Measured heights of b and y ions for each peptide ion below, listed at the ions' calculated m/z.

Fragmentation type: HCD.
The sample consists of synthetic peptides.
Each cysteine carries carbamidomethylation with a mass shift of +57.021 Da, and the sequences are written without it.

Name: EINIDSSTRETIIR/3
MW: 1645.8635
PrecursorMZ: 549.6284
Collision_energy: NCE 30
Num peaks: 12
175.119 7 y1
243.134 5 b2
357.177 3 b3
444.767 2 y7^2
488.283 5 y8^2
502.335 2 y4
531.799 42 y9^2
589.312 100 y10^2
631.377 2 y5
645.854 29 y11^2
702.876 75 y12^2
759.418 2 y13^2

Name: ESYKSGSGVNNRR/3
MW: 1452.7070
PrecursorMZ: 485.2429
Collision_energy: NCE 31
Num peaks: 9
175.119 4 y1
217.082 4 b2
358.202 1 y6^2
401.718 2 y7^2
430.228 20 y8^2
473.744 100 y9^2
537.792 34 y10^2
619.323 13 y11^2
662.839 4 y12^2

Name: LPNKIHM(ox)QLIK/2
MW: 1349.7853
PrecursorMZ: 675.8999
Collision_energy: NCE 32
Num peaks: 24
147.113 45 y1
211.144 21 b2
260.197 31 y2
325.187 13 b3
373.281 7 y3
453.282 39 b4
489.763 41 b8^2
501.340 9 y4
513.810 15 y8^2
546.305 58 b9^2
566.366 25 b5
570.832 17 y9^2
602.847 22 b10^2
619.358 100 y10^2
703.425 19 b6
785.434 53 y6
850.460 7 b7
898.518 34 y7
978.519 11 b8
1026.613 11 y8
1091.603 13 b9
1140.656 19 y9
1204.687 8 b10
1237.708 5 y10